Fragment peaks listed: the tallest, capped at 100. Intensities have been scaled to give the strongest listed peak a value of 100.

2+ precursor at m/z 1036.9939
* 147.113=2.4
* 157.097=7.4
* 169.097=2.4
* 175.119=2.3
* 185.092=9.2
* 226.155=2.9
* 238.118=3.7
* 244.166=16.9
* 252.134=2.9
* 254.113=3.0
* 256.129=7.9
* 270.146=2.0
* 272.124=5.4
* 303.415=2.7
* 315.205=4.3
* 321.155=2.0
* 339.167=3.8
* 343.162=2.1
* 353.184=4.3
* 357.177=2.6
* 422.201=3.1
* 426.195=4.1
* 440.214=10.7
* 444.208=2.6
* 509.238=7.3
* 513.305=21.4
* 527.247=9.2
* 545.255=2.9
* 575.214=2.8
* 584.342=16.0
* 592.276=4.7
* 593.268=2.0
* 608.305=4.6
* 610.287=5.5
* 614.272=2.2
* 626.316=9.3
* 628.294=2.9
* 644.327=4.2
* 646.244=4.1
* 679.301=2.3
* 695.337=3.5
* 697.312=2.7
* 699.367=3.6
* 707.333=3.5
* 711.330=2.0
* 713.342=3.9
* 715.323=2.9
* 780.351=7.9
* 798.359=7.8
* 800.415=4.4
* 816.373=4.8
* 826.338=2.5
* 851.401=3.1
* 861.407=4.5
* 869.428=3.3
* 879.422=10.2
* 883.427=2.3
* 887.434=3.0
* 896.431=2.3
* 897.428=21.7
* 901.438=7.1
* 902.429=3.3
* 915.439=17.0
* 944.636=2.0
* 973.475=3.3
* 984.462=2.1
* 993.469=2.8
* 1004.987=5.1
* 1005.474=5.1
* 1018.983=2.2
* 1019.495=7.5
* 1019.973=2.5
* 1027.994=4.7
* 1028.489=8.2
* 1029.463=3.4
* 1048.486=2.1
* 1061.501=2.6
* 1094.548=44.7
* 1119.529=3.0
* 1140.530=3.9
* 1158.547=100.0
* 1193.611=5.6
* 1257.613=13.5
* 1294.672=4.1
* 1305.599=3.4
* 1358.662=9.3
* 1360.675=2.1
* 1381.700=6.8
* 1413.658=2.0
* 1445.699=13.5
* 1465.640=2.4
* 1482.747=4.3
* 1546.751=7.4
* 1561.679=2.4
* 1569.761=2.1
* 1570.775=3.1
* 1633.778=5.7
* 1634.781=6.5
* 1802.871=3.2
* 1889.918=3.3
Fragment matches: y11 (1158.55) | y11-CH4SO (1094.55) | b10-H2O (897.43) | y5 (513.31) | b10 (915.44) | y2 (244.17) | y6 (584.34) | y12 (1257.61) | y14 (1445.70) | b5 (440.21) | y13 (1358.66) | b2 (185.09) | b6 (527.25) | p-NH3^2+ (1028.49) | SPA internal (256.13) | b9-H2O (798.36) | y15 (1546.75) | a2 (157.10) | b6-H2O (509.24) | y18^2+ (901.44) | y14-CH4SO (1381.70) | y16 isotope (1634.78) | y16 (1633.78) | y12-CH4SO (1193.61) | b7-H2O (610.29) | b3 (272.12) | b9 (816.37) | p-H2O^2+ (1027.99) | y8 (800.42) | y15-CH4SO (1482.75) | y3 (315.21) | PSPA internal (353.18) | y13-CH4SO (1294.67) | y11-H2O (1140.53) | SPA-H2O internal (238.12) | y7 (699.37) | b5-H2O (422.20) | b3-H2O (254.11) | b8 (715.32) | PASTST internal (545.26) | y2-H2O (226.16) | APT-H2O internal (252.13) | b7 (628.29) | y20^2+ (993.47) | PNM[Oxidation]TD internal (575.21) | b8-H2O (697.31) | PAST internal (357.18) | PASTS internal (444.21) | y10 (1061.50) | PA internal (169.10) | y1 (147.11) | SPAS internal (343.16) | y20-H2O^2+ (984.46) | APT internal (270.15)
Potential peptides: {"SPSPASTSTVPNM[Oxidation]TDAPTAPK": 0.99}
Share of listed intensity explained: 75%
Cleavages seen: 17 of 20
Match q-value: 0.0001
Organism: Homo sapiens

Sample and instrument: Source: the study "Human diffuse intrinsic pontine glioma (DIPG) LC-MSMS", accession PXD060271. Sample source (organism): Homo sapiens. The enzyme used for digestion was trypsin. Acquisition: HCD on Q Exactive HF.